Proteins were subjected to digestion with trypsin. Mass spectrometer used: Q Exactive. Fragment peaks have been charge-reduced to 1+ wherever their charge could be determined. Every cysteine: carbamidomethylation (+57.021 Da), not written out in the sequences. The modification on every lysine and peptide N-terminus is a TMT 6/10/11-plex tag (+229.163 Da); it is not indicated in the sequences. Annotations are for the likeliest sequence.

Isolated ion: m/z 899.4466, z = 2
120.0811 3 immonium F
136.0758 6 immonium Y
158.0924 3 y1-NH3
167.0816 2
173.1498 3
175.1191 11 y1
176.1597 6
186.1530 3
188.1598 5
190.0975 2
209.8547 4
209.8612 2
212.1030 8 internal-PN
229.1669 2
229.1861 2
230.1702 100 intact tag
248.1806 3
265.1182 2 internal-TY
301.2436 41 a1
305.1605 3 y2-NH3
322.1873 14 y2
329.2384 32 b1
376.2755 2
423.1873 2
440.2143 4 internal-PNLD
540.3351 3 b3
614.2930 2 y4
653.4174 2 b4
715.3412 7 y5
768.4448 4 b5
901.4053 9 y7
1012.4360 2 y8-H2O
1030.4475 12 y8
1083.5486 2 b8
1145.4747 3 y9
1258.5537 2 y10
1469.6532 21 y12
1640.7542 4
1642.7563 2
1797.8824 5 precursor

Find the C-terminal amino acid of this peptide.
Residue: arginine (R).

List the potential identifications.
#1 VPNLDEGETYEFR [0.99]

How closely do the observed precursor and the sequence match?
+0.1 ppm, based on a calculated m/z of 899.4465.

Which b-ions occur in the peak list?
b1, b3, b4, b5 and b8.